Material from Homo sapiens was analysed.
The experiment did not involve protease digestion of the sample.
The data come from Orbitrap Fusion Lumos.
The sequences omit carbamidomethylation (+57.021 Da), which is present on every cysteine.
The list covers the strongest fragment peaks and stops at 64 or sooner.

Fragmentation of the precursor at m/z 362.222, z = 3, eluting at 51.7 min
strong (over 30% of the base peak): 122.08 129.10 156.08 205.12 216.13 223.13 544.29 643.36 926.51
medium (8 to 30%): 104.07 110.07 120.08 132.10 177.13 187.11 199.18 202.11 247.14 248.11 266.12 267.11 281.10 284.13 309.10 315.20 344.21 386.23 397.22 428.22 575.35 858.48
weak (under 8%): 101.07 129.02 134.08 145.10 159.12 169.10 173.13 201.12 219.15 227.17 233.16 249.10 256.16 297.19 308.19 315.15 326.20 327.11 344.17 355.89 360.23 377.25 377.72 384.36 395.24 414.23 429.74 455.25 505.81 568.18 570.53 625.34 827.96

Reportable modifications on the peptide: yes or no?
None to report.

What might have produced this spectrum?
1. LLSKVFLQH 99%

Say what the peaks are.
y1 156.08 | y2 284.13 | y3 397.22 | y4 544.29 | y5 643.36 | y6(2+) 386.23 | y7 858.48 | y7(2+) 429.74 | b2 227.17 | y2-H2O 266.12 | y2-NH3 267.11 | y6-NH3(2+) 377.72 | a2 199.18 | internal SKV-H2O 297.19 | internal SKV 315.20 | internal VFL 360.23 | imm. Q 101.07 | imm. H 110.07 | imm. F 120.08

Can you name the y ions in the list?
y1, y2, y3, y4, y5, y6 and y7.

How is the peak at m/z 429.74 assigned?
The signal at m/z 429.74 is annotated y7(2+): the last 7 residues (SKVFLQH), charge 2+.

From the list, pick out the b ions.
b2.